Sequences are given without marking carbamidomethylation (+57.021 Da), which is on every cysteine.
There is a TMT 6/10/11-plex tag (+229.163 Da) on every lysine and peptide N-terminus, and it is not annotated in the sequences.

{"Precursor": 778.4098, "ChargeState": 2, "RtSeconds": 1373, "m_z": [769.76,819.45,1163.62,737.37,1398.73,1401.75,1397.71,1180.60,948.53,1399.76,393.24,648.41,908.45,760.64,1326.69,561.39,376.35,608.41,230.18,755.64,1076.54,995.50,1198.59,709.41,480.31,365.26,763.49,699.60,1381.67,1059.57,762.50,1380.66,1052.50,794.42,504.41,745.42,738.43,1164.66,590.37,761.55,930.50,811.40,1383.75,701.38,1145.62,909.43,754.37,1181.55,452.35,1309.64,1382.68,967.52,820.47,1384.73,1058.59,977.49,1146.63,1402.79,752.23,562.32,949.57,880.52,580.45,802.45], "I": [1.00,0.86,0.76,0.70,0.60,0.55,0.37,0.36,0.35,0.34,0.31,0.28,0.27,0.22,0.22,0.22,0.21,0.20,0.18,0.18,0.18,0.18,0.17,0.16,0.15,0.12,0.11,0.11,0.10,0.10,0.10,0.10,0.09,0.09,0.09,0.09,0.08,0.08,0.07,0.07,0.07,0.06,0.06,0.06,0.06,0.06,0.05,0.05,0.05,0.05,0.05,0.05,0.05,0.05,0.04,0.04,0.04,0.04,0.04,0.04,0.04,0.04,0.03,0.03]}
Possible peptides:
1. YSQEGNSGQK [secure]
PTMs: only the fixed ones; Calculated mass: 1554.8044 Da; Intensity explained: 67%; Bonds covered: 9 of 9; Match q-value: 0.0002; Source protein: RNA-binding protein 12B (RBM12B, Q8IXT5); Species: Homo sapiens
Ions assigned: 365.26 (a1+); 376.35 (y1+); 393.24 (b1+); 452.35 (a2+); 480.31 (b2+); 504.41 (y2+); 561.39 (y3+); 562.32 (y3+ isotope); 580.45 (a3+); 590.37 (b3-H2O+); 608.41 (b3+); 648.41 (y4+); 709.41 (a4+); 737.37 (b4+); 738.43 (b4+ isotope); 745.42 (y5-NH3+); 762.50 (y5+); 769.76 (prec-H2O++); 794.42 (b5+); 802.45 (y6-NH3+); 819.45 (y6+); 820.47 (y6+ isotope); 880.52 (a6+); 908.45 (b6+); 909.43 (b6+ isotope); 930.50 (y7-H2O+); 948.53 (y7+); 949.57 (y7+ isotope); 967.52 (a7+); 977.49 (b7-H2O+); 995.50 (b7+); 1052.50 (b8+); 1058.59 (y8-H2O+); 1059.57 (y8-NH3+); 1076.54 (y8+); 1145.62 (y9-H2O+); 1163.62 (y9+); 1164.66 (y9+ isotope); 1180.60 (b9+); 1181.55 (b9+ isotope)

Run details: The sample material stems from Homo sapiens. The sample was digested using trypsin. For these measurements the instrument was Orbitrap Fusion Lumos and fragmentation was done by CID. Low-resolution MS/MS; allow 0.5 m/z on fragment masses.